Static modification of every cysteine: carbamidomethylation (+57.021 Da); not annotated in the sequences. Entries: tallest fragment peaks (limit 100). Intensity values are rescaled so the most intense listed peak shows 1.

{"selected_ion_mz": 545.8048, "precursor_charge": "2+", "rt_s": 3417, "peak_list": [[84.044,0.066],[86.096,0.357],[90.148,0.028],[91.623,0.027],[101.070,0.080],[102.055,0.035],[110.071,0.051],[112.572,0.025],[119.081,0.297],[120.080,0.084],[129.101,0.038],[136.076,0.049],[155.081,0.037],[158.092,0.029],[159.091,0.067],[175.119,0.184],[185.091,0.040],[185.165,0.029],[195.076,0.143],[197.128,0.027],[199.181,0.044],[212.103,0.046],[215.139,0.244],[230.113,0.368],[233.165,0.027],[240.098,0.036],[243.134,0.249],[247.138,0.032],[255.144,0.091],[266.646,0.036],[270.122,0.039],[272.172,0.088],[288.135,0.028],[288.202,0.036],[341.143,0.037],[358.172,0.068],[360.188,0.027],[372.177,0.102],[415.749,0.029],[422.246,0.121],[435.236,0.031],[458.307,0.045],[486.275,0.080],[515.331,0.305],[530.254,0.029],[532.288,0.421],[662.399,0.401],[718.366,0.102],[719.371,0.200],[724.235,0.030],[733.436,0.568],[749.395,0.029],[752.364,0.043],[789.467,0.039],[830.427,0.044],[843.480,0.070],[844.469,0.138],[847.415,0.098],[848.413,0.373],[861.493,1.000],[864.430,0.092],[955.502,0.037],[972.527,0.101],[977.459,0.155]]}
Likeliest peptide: TQQAFGGLLR
Confidence in the match: 99%
Competing matches: none
Modifications: none
Mass error: +1.8 ppm
Share of listed intensity explained: 50%
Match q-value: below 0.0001
Neutral mass: 1089.595 Da
Order not fixed by the main ion series: T1-Q2, G7-L8
Labelled peaks: Imm-Q-NH3 (84.044), Imm-L/I (86.096), Imm-Q (101.070), Imm-F (120.080), y1-NH3+ (158.092), y1+ (175.119), b2-H2O+ (212.103), b2+ (230.113), y2+ (288.202), b3-NH3+ (341.143), b3+ (358.172), y4+ (458.307), y5+ (515.331), y6+ (662.399), y7+ (733.436), y8-NH3+ (844.469), y8+ (861.493), y9-NH3+ (972.527)

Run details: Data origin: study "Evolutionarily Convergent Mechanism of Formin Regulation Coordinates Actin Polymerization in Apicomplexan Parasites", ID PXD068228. Organism(s): Toxoplasma gondii ME49. Experimental condition: strain: ME49; extract: in-gel tryptic digest. For digestion, trypsin was used. Spectrometer: Orbitrap Eclipse.